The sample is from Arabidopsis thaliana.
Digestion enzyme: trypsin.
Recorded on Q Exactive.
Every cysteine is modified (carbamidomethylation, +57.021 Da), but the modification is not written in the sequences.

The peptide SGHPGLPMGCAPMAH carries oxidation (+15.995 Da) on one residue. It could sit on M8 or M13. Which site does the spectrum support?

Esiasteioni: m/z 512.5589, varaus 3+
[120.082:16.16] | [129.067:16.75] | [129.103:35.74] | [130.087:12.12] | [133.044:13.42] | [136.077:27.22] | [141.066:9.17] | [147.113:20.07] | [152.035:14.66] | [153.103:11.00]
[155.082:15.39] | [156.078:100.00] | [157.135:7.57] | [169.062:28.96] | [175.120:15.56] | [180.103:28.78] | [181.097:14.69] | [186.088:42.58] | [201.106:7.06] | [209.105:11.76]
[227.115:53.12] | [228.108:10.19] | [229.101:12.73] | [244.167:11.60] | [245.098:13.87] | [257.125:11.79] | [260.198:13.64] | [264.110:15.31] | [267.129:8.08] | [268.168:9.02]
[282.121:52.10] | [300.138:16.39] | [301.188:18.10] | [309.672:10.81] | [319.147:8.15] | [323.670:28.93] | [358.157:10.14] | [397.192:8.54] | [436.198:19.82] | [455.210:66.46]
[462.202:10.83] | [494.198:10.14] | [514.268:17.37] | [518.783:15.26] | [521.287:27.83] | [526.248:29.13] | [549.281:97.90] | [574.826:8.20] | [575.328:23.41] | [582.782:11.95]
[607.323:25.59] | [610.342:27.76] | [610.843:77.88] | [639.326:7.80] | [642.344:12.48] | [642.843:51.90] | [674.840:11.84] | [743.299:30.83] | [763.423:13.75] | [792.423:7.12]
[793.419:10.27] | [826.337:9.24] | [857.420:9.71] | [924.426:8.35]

y4 at 455.210, y5 at 526.248 and y7 at 743.299 can be explained by M8 but not by M13. Result: site M8, SGHPGLPM[+15.9949]GCAPMAH.

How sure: 0.99
Labelled peaks:
y1 +H 156.078
y2 +A 227.115
y3 +M 358.157
y4 +P 455.210
y4^2 228.108
y5 +A 526.248
y7 +GC 743.299
y9^2 +PM[+15.9949] 494.198
b3 +SGH 282.121
b5 +PG 436.198
b6 +L 549.281
b7^2 +P 323.670
b8^2 +M[+15.9949] 397.192
y2-18 209.105
y8-64 826.337
y9-64^2 462.202
b3-18 264.110
a6 521.287
PGL internal 268.168
APM internal 300.138
immonium C(cam) 133.044